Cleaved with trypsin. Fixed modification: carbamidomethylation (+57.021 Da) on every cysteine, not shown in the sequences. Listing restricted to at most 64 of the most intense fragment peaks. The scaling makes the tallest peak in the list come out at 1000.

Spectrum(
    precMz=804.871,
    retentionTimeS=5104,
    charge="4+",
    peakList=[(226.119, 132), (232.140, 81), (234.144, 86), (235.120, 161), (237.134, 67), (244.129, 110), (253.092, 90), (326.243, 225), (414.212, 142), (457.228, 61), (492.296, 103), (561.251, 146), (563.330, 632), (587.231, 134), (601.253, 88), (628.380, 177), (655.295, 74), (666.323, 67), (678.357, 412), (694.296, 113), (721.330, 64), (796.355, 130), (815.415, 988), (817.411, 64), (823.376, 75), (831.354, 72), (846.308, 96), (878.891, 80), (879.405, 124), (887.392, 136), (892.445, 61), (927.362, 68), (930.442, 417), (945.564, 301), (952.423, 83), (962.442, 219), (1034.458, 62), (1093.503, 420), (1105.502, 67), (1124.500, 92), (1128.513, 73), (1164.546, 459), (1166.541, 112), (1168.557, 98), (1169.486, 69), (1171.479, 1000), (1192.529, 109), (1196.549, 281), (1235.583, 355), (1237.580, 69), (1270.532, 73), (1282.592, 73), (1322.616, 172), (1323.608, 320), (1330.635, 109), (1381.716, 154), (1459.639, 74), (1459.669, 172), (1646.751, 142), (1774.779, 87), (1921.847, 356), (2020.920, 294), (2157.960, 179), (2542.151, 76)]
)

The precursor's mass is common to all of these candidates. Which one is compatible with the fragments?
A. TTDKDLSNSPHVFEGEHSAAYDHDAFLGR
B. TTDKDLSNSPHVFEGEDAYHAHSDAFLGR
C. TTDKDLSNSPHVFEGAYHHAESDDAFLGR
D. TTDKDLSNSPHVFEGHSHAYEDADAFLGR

Answer: A

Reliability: near certain, 99%
Annotated peaks: 232.140: y2, 492.296: y4, 563.330: y5, 678.357: y6, 815.415: y7, 930.442: y8, 1093.503: y9, 1164.546: y10, 1235.583: y11, 1322.616: y12, 1459.669: y13, 823.376: y15²⁺, 1774.779: y16, 1921.847: y17, 2020.920: y18, 2157.960: y19, 561.251: b5, 962.442: b9, 1196.549: b11, 879.405: b16²⁺, 721.330: y13-H2O²⁺, 878.891: y16-H2O²⁺, 952.423: y17-H2O²⁺, 1192.529: b22-H2O²⁺, 1168.557: a11, 235.120: internal PH, 237.134: internal HV, 244.129: internal DK, 253.092: internal DH